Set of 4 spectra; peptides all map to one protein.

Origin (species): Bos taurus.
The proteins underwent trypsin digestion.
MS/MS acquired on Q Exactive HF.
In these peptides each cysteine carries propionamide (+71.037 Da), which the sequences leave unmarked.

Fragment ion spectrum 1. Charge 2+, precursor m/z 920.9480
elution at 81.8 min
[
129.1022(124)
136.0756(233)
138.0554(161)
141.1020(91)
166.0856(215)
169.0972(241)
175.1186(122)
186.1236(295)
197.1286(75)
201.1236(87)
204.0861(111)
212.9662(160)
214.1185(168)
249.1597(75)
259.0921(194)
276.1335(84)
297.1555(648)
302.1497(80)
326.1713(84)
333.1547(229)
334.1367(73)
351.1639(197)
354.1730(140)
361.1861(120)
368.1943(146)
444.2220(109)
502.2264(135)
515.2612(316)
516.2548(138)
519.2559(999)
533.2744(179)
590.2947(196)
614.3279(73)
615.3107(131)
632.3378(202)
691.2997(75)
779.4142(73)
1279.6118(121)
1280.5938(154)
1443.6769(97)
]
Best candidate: NVFTAVFQSQEAPAQGF 99%
Assignments:
166.09 → y1
351.16 → y3
519.26 → y5
590.29 → y6
214.12 → b2
361.19 → b3
533.27 → b5
632.34 → b6
779.41 → b7
333.15 → y3-H2O
334.14 → y3-NH3
502.23 → y5-NH3
444.22 → b4-H2O
515.26 → b5-H2O
516.25 → b5-NH3
614.33 → b6-H2O
615.31 → b6-NH3
186.12 → a2
141.10 → internal AP-CO
169.10 → internal AP
276.13 → internal FQ
297.16 → internal PAQ
368.19 → internal APAQ

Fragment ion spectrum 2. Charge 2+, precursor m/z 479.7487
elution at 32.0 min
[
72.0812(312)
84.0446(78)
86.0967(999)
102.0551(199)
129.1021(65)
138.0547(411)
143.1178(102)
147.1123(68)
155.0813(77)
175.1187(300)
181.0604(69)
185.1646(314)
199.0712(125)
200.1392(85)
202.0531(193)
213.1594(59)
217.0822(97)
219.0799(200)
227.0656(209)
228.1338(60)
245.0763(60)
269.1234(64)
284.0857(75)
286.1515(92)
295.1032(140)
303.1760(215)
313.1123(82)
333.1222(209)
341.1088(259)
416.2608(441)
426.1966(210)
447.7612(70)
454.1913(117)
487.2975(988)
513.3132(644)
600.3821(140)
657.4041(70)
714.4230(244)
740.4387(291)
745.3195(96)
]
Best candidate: EDGGLALQR 99%
Assignments:
175.12 → y1
303.18 → y2
416.26 → y3
487.30 → y4
600.38 → y5
657.40 → y6
714.42 → y7
245.08 → b2
286.15 → y2-NH3
227.07 → b2-H2O
284.09 → b3-H2O
341.11 → b4-H2O
454.19 → b5-H2O
102.06 → a1
217.08 → a2
228.13 → internal GGL
84.04 → immonium E-H2O
86.10 → immonium L/I

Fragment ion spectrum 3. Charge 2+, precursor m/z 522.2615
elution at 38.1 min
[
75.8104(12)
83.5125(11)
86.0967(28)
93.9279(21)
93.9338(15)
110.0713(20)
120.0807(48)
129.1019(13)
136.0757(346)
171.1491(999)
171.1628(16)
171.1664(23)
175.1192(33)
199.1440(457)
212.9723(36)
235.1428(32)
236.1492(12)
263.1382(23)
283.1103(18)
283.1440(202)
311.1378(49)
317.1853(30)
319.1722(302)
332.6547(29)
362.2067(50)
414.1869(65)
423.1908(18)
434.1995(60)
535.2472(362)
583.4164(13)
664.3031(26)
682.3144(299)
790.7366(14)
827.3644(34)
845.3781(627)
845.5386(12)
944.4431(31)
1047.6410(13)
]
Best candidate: VVYFTDGSR 99%
Assignments:
175.12 → y1
319.17 → y3
434.20 → y4
535.25 → y5
682.31 → y6
845.38 → y7
423.19 → y7(2+)
944.44 → y8
199.14 → b2
362.21 → b3
664.30 → y6-H2O
332.65 → y6-H2O(2+)
827.36 → y7-H2O
414.19 → y7-H2O(2+)
171.15 → a2
235.14 → internal VY-CO
263.14 → internal VY
283.14 → internal YF-CO
311.14 → internal YF
120.08 → immonium F
136.08 → immonium Y

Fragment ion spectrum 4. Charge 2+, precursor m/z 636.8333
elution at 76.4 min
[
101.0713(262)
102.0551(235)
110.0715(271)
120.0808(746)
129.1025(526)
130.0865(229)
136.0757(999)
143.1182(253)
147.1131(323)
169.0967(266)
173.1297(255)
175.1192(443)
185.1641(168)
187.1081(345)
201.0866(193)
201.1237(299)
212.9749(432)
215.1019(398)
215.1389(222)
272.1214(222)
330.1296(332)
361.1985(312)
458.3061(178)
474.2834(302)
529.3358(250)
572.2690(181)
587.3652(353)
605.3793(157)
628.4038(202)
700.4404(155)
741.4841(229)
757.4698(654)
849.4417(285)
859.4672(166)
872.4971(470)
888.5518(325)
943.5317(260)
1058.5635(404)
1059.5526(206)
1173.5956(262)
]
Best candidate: VDN(+0.98)ADGLLIWR 99%
Assignments:
175.12 → y1
361.20 → y2
474.28 → y3
587.37 → y4
700.44 → y5
757.47 → y6
872.50 → y7
943.53 → y8
1058.56 → y9
1173.60 → y10
215.10 → b2
330.13 → b3
187.11 → a2

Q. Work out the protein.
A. Cubilin (CUBN, F1MKV7).